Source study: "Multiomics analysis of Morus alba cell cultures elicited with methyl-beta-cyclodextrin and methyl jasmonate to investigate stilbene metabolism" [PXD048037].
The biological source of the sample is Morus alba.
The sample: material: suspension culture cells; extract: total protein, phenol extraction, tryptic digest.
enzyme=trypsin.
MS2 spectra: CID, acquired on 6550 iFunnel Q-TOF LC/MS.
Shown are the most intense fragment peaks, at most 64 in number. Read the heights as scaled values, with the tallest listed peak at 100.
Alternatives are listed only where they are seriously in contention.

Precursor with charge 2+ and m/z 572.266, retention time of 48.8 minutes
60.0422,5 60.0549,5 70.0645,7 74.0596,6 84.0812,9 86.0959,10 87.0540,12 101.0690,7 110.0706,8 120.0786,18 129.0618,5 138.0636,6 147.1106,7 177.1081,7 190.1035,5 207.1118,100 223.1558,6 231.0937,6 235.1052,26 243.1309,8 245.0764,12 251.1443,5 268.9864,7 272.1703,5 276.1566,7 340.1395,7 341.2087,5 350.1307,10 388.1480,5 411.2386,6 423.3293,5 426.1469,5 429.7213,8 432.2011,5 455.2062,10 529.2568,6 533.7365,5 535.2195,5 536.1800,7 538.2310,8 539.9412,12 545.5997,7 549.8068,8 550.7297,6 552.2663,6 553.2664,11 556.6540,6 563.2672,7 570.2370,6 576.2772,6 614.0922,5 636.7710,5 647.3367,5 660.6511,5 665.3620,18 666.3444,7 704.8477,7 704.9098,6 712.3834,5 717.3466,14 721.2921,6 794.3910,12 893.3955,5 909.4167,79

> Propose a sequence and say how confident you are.
SFDEIEFEK (prob. 99%)

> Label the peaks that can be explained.
84.08: K-NH3 immonium
86.10: L/I immonium
120.08: F immonium
147.11: y1
207.11: a2
235.11: b2
243.13: internal-EI
245.08: internal-DE
276.16: y2
350.13: b3
455.21: y7++
552.27: y4
563.27: parent-H2O++
647.34: y5-H2O
665.36: y5
721.29: b6
794.39: y6
909.42: y7

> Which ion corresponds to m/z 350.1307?
Identity of m/z 350.1307: b3 - the first 3 residues (SFD), charge 1+.

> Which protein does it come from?
Gamma carbonic anhydrase 1 (L484_026755, W9SCY1, Morus notabilis), residues 221 to 229.

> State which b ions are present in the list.
b2, b3 and b6.

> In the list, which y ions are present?
y1, y2, y4, y5, y6 and y7.